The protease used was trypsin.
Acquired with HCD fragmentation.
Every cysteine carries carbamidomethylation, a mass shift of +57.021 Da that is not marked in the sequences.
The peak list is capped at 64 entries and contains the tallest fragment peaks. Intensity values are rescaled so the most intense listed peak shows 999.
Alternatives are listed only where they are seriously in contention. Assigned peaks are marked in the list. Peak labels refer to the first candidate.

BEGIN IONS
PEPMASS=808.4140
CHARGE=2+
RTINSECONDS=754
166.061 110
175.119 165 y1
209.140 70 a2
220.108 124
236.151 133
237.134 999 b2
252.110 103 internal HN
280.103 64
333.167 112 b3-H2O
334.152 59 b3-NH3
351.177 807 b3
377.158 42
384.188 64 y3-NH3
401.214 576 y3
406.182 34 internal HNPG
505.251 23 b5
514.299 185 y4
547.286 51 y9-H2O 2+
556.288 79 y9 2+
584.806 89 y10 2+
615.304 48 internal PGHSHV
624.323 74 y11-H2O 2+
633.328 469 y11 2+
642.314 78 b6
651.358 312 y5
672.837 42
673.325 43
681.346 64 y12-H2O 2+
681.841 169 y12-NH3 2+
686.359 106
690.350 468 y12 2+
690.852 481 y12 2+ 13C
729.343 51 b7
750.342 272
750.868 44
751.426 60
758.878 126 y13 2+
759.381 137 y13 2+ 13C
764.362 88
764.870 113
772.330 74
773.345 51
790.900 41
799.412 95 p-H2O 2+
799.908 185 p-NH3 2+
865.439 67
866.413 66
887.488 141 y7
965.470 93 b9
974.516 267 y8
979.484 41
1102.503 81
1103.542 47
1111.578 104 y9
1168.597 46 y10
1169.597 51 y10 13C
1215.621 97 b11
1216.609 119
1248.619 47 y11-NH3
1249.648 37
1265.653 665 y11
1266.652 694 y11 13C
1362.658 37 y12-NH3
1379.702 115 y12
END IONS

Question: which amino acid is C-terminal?
Arginine (R)

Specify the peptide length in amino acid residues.
The peptide has 14 residues.

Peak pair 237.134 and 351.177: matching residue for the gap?
The gap amounts to 114.043; the matching residue is asparagine (N) at residue mass 114.043.

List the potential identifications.
  VHNPGHSHVHLPER	0.99

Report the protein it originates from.
Zinc transporter ZIP10 (SLC39A10, Q9ULF5), residues 272 to 285.

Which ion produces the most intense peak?
At m/z 237.134 the ion is b2, which denotes the first 2 residues (VH), charge 1+.

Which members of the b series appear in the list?
b2, b3, b5, b6, b7, b9 and b11.

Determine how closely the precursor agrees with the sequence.
The calculated m/z equals 808.4137; accordingly, the error equals +0.4 ppm.